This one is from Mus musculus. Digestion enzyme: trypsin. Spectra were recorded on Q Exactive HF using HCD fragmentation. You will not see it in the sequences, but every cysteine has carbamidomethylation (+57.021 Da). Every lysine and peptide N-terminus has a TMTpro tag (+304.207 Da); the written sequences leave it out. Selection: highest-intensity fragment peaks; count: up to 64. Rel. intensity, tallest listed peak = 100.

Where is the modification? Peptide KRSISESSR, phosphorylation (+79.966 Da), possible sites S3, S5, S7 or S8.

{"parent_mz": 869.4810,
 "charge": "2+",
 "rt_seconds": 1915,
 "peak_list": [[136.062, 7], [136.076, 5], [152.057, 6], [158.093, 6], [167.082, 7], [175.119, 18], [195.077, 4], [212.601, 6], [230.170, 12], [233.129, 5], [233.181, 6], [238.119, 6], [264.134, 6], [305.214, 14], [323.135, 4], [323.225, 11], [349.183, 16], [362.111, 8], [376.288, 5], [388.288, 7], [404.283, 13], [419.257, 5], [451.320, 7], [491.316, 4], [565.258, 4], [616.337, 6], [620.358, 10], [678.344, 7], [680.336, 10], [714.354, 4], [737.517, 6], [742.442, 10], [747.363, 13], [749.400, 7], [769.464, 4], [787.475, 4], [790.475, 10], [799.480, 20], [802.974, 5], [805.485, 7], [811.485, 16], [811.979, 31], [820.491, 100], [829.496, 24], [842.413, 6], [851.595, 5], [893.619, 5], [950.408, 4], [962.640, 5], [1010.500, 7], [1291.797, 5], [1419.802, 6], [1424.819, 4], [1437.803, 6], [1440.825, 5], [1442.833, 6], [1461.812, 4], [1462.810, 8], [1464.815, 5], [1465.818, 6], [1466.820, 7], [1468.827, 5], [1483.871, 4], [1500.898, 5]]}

The modification lies on S3, hence KRS(ph)ISESSR. The signal assigned to y5 at 565.258 and y6 at 678.344 is compatible with S3 and not with S5. Looking at y3 at 349.183, y5 at 565.258 and y6 at 678.344, the match is with S3, not with S7. Localization to S3 is in line with y3 at 349.183, y5 at 565.258 and y6 at 678.344; localization to S8 is not.

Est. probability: 99%
Fragment matches: y1-17 158.093, y1 175.119, tag ion 305.214, y3 349.183, y5 565.258, y6 678.344, b1 737.517, y7-98 747.363, p-98^2 820.491, b2 893.619, b3-98 962.640, b6-98 1291.797